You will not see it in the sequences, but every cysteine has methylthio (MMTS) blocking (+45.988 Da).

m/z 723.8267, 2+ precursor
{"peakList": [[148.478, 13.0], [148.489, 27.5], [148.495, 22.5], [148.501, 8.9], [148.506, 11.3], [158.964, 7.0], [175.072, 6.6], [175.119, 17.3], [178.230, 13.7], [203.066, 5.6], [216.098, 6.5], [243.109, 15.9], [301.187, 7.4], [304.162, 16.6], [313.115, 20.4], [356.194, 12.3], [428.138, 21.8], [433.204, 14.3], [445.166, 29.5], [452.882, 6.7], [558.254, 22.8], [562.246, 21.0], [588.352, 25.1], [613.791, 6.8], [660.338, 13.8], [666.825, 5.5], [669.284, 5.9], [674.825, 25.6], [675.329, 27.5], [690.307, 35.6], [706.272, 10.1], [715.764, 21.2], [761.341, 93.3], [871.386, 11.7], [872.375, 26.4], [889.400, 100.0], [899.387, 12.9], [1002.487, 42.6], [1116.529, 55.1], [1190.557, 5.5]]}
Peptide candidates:
1. DSQNLQAQEEER, probability 99%
Explained intensity: 69%
Cleavages seen: 10 of 11
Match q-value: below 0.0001
Species: Mus musculus
Annotated peaks:
y1: 175.12
y2: 304.16
y3: 433.20
y4: 562.25
y5: 690.31
y6: 761.34
y7: 889.40
y8: 1002.49
y9: 1116.53
b2: 203.07
b4: 445.17
b5: 558.25
y7-H2O: 871.39
y7-NH3: 872.38
y10-H2O(2+): 613.79
b3-H2O: 313.12
b4-NH3: 428.14
b6-NH3: 669.28
a2: 175.07
int SQ: 216.10
int QN: 243.11
int QNL: 356.19

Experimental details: Derived from Mus musculus. The study asks how Fgf/Erk signalling inhibition in mouse trophoblast stem cells turns the repressor Erf into a partner of the NCoR1/2 co-repressor complex to drive differentiation. Flag-tagged Erf or Tbl1x was pulled down from nuclear extracts of PD0325901-treated cells and interactors were identified by mass spectrometry. These two runs are Tbl1x-3xFlag pull-downs after PD treatment. Sample conditions: strain: TSGFP trophoblast stem cell line; material: trophoblast stem cells; genotype: Tbl1x-3xFlag overexpression; treatment: PD0325901; dose: 3 µM; extract: anti-FLAG co-immunoprecipitation of nuclear extract, on-bead digest; method: Orbitrap Fusion Lumos. enzyme=trypsin. MS2 fragmentation method: HCD.